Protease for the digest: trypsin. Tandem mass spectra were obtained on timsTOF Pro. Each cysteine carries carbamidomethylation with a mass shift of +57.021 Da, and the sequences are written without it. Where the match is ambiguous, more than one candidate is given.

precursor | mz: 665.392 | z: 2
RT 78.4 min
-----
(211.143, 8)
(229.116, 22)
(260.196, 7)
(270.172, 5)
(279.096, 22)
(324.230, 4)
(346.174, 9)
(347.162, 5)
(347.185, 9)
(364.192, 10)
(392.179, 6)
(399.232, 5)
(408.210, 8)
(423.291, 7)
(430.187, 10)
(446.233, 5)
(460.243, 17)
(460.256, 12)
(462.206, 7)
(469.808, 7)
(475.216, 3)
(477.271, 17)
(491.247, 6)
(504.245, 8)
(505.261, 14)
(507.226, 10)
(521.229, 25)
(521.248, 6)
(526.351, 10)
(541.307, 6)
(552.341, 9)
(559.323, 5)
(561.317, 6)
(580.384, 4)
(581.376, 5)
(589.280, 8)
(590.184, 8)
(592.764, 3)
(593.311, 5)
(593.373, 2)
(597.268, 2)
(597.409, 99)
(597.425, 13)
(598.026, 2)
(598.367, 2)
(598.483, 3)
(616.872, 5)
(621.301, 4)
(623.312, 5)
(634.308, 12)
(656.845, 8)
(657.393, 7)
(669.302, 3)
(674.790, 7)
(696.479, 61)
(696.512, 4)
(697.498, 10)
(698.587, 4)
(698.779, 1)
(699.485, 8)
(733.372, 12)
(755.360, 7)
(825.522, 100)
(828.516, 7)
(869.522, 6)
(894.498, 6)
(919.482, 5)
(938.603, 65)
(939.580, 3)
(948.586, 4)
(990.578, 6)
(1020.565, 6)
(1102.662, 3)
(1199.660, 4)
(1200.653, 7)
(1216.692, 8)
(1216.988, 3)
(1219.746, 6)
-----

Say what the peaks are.
825.522,y7
597.409,y5
938.603,y8
696.479,y6
229.116,b2
279.096,internal N[Deamidated]Y
477.271,a4
505.261,b4
733.372,b6
634.308,b5
364.192,a3
1216.692,y10
211.143,internal PL
469.808,y8^2
392.179,b3
1199.660,y10-NH3
324.230,internal PLL
580.384,y5-NH3

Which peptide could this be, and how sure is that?
LN[Deamidated]YIEVPLLVR
Match confidence: 0.99

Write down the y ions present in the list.
y5, y6, y7, y8 and y10.

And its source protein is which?
Outer membrane protein beta-barrel domain-containing protein (BKM63_12485, A0A1J7BRM5), residues 104 to 114 (other genes whose proteins hold it: 1).